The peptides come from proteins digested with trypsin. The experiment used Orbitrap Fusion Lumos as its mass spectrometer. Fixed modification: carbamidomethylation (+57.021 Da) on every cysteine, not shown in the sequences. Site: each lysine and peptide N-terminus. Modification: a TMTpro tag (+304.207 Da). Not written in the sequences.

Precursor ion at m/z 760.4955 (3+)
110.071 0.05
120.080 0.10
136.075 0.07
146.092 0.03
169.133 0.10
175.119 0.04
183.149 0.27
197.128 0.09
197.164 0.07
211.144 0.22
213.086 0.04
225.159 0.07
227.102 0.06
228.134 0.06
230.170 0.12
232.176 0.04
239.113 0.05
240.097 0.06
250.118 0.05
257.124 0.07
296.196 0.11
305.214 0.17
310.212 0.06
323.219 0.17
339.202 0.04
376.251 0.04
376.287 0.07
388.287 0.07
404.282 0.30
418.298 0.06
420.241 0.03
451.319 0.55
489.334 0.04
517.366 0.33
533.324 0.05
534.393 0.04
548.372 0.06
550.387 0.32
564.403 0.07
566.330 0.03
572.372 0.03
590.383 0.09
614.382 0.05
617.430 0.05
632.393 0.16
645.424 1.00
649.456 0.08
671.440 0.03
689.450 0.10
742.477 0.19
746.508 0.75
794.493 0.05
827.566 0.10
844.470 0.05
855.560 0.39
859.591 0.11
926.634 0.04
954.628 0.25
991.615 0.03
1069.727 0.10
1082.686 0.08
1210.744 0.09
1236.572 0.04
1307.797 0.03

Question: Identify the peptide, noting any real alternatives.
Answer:
1) VIQPLVQQPILPVVK	99%

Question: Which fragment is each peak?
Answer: y1 (451.319); y2 (550.387); y3 (649.456); y4 (746.508); y5 (859.591); y7 (1069.727); b1 (404.282); b2 (517.366); b3 (645.424); b4 (742.477); b5 (855.560); b6 (954.628); b7 (1082.686); b8 (1210.744); b9 (1307.797); a1 (376.287); a3 (617.430); a5 (827.566); a6 (926.634); int. PV-CO (169.133); int. PL-CO (183.149); int. PV (197.128); int. PL (211.144); int. VQ (228.134); int. QQ (257.124); int. PVV (296.196); int. PLV (310.212); int. IQP (339.202); int. PLVQQ (566.330); whole tag (305.214)

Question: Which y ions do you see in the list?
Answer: y1, y2, y3, y4, y5 and y7.